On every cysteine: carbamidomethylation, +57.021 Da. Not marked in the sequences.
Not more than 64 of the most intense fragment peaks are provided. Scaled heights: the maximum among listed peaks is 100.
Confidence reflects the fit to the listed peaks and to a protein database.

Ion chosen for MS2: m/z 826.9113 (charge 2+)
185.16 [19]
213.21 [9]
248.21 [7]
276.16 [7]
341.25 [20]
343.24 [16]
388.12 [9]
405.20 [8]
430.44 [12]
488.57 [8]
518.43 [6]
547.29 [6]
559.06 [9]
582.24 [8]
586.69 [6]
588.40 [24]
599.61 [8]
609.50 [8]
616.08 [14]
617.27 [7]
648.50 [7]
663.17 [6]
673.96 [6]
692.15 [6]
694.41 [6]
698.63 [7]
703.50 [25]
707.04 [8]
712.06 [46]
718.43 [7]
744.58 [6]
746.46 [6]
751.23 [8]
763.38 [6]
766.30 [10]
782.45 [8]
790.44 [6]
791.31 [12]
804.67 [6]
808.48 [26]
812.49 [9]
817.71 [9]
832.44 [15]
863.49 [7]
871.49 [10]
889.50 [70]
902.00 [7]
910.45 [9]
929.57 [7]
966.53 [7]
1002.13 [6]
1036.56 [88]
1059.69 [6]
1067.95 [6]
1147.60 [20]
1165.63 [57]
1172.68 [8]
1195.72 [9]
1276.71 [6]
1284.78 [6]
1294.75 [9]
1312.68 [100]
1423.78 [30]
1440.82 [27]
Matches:
  IVQFEFGEDGTSPVK - 0.99
Modified residues: none; Molecular formula: C75H113N17O25; Theoretical neutral mass: 1651.8094 Da; Precursor error: -0.8 ppm; Share of listed intensity explained: 63%; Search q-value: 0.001; Observed mass: 1651.808 Da; Order taken from the database: I1-V2, G10-T11, P13-K15
Peak annotations: y12 (1312.68); y10 (1036.56); y9 (889.50); y11 (1165.63); y13-18^2 (712.06); y13-17 (1423.78); y13 (1440.82); y7 (703.50); y6 (588.40); b3 (341.25); y11-18 (1147.60); a2 (185.16); y3 (343.24); y8 (832.44); y4 (430.44); y9-18 (871.49); b2 (213.21); y12-18 (1294.75); b6-18 (746.46)

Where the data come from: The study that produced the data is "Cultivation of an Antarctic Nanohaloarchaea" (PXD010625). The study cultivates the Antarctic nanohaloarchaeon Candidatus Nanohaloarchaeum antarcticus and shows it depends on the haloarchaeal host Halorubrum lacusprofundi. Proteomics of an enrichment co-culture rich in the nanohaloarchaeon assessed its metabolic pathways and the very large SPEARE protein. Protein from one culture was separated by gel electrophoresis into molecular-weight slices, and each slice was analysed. Recorded for this sample: run type: fraction series; organism: Candidatus Nanohaloarchaeum antarcticus with Halorubrum lacusprofundi (enrichment co-culture); material: cells (whole cell protein extract); extract: SDS-PAGE gel slice, in-gel trypsin digest; fraction: gel slice above 315 kDa. Protein cleavage by trypsin. Tandem mass spectra were obtained on Orbitrap Fusion Lumos. Fragments were measured at unit resolution, so match them within 0.5 m/z.